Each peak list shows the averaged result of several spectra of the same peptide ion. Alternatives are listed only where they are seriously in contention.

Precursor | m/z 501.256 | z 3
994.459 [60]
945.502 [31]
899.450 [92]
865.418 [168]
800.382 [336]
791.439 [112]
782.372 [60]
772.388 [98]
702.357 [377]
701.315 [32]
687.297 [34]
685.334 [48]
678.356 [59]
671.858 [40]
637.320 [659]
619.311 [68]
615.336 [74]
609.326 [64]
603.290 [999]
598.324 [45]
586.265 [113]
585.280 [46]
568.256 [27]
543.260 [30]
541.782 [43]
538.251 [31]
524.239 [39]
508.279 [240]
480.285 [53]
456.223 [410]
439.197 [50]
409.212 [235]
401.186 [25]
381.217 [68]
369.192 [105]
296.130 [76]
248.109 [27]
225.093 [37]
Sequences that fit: {"HSAIVEYVFSGHR": 0.99}
Modifications: none; Order not shown by the fragments: H1-S2, G11-R13
Fragment assignments:
994.459 [60] y8
945.502 [31] n/a
899.450 [92] b8
865.418 [168] y7
800.382 [336] b7
791.439 [112] n/a
782.372 [60] b7-H2O
772.388 [98] a7
702.357 [377] y6
701.315 [32] n/a
687.297 [34] n/a
685.334 [48] y6-NH3
678.356 [59] n/a
671.858 [40] n/a
637.320 [659] b6
619.311 [68] b6-H2O
615.336 [74] n/a
609.326 [64] a6
603.290 [999] y5
598.324 [45] n/a
586.265 [113] y5-NH3
585.280 [46] y5-H2O
568.256 [27] n/a
543.260 [30] n/a
541.782 [43] n/a
538.251 [31] n/a
524.239 [39] n/a
508.279 [240] b5
480.285 [53] a5
456.223 [410] y4
439.197 [50] y4-NH3
409.212 [235] b4
401.186 [25] n/a
381.217 [68] a4
369.192 [105] y3
296.130 [76] b3
248.109 [27] n/a
225.093 [37] b2

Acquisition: Sample from Zea mays. Note that fragmentation was by CID.